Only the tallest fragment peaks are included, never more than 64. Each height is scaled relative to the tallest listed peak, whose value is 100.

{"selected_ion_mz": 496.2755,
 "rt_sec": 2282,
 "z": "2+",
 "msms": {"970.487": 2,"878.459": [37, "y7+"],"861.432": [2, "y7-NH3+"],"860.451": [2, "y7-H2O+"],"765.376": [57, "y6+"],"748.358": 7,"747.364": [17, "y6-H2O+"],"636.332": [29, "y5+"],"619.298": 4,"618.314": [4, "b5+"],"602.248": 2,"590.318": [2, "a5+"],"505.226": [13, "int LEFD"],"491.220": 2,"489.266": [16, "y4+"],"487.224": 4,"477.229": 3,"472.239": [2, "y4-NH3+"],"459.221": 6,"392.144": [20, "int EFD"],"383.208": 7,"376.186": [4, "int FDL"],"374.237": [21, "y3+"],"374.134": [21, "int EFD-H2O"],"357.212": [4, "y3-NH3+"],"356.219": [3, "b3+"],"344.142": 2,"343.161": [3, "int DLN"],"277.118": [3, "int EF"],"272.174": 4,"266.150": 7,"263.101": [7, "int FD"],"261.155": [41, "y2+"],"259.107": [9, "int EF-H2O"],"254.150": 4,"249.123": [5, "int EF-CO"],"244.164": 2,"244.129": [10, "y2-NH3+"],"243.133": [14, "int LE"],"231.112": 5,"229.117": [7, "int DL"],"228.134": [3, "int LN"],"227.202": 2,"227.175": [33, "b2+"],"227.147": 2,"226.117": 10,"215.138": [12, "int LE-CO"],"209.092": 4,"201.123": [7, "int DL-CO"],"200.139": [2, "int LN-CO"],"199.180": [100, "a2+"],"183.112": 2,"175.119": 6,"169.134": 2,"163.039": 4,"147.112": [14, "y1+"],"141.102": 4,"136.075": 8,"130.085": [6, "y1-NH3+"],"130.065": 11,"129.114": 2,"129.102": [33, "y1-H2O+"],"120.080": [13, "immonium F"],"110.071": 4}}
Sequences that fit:
* ILEFDLNK 0.99
Modifications: none
Elemental formula: C46H74N10O14
Share of listed intensity explained: 82%
Backbone bonds with an ion: 7 of 7
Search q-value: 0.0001
Neutral mass: 990.536 Da
Order not fixed by the main ion series: none

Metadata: Enzyme used for proteolysis: trypsin. Setup: Orbitrap Exploris 480, HCD.